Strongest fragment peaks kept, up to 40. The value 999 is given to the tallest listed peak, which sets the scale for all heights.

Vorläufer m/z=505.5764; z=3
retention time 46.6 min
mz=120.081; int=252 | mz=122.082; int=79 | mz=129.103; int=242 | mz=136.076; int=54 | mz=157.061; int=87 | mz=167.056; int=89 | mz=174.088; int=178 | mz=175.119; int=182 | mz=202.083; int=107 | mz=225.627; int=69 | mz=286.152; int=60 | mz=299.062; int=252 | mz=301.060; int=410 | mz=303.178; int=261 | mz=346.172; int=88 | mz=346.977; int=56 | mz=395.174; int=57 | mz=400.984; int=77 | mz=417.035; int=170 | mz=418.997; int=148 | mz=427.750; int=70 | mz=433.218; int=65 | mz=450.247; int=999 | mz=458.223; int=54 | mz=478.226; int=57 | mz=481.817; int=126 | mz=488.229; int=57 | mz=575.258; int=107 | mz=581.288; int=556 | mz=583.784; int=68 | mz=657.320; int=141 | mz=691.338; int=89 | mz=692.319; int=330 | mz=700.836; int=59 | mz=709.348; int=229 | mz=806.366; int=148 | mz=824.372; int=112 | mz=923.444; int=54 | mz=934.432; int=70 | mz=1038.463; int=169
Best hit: NSFKDVDQMFQR
Confidence in the match: almost certain, 99%
Runners-up: none in contention
Modifications: none | Elemental formula: C65H99N19O21S | Protein match: Guanylate-binding protein 2 (GBP2, P32456) | Species: Homo sapiens | Order taken from the database: none
Annotation:
120.08: immonium F
174.09: a2+
175.12: y1+
202.08: b2+
225.63: y3++
286.15: y2-NH3+
303.18: y2+
346.17: b6++
395.17: b7-NH3++
433.22: y3-NH3+
450.25: y3+
458.22: internal-KDVD
581.29: y4+
583.78: y9++
657.32: y10++
691.34: b6+
692.32: y5-NH3+
700.84: y11++
709.35: y5+
806.37: b7+
824.37: y6+
923.44: y7+
934.43: b8+
1038.46: y8+

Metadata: The sample is from Homo sapiens. Proteins were digested with trypsin. MS/MS fragmentation: HCD.